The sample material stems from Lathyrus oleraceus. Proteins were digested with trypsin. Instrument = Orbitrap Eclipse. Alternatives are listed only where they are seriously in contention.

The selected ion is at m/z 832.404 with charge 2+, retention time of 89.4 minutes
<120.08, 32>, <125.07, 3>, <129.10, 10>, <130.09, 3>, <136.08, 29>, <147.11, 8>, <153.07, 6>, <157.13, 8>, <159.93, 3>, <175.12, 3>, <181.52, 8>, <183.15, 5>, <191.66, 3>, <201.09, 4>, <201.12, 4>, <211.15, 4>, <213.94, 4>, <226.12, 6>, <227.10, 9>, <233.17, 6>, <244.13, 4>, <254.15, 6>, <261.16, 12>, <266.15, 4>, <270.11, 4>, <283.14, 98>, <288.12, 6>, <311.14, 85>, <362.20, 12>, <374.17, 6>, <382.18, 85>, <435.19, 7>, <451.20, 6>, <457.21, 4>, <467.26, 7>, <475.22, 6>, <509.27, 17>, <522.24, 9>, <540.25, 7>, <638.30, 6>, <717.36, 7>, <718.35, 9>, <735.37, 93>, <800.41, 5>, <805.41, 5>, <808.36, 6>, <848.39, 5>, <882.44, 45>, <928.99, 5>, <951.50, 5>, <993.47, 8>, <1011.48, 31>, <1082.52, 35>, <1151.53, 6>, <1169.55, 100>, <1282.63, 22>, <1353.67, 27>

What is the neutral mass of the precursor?
1662.793 Da, where the mass equals 2 times (m/z − 1.00728).

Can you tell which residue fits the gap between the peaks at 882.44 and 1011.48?
The step is 129.04; glutamate (E) has residue mass 129.04 and matches it.

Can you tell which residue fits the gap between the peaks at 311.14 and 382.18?
The two peaks differ by 71.04; this matches alanine (A), residue mass 71.04.

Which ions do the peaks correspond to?
mz,ion
147.11,y1 +K
261.16,y2 +N
362.20,y3 +T
509.27,y4 +F
735.37,y6 +PE
882.44,y7 +F
1011.48,y8 +E
1082.52,y9 +A
1169.55,y10 +S
1282.63,y11 +I
1353.67,y12 +A
311.14,b2 +FY
382.18,b3 +A
129.10,y1-H2O
130.09,y1-NH3
244.13,y2-NH3
717.36,y6-H2O
718.35,y6-NH3
993.47,y8-H2O
1151.53,y10-H2O
283.14,a2
201.09,internal AE
201.12,internal IS
227.10,internal PE
288.12,internal SAE
374.17,internal EFP
435.19,internal SAEF
475.22,internal PEFT
120.08,immonium F
136.08,immonium Y

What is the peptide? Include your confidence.
FYAISAEFPEFTNK
Match confidence: 0.99
Alternatives: none